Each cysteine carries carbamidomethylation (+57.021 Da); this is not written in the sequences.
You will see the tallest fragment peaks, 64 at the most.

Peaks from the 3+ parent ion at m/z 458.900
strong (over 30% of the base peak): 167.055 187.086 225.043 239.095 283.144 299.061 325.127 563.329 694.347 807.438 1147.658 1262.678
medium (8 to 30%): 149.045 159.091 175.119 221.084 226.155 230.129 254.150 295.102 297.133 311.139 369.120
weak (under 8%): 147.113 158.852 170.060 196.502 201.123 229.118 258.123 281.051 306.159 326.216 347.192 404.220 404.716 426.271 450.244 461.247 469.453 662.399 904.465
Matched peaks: 147.113 (y1) | 694.347 (y5) | 807.438 (y6) | 404.220 (y6++) | 258.123 (b2) | 230.129 (a2) | 159.091 (W immonium)
Proposed peptide: AWFYLFERDK
Assignment confidence: 90%
Modified residues: none
Chemical formula: C68H91N15O16
Calculated mass: 1373.6768 Da
Measured neutral mass: 1373.678 Da

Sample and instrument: Biological source: Caenorhabditis elegans. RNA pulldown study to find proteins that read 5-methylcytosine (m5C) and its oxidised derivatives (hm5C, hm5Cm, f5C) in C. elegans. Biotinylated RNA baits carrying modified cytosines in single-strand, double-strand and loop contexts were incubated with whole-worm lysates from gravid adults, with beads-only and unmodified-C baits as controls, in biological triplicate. The sample: material: whole worm lysate, RNA bait pulldown; time: gravid adult; medium: NGM plates with E. coli HB101. The protease here was trypsin. Which instrument? Q Exactive. Multiply charged fragments may be listed at their singly charged m/z, since the data were charge-deconvoluted.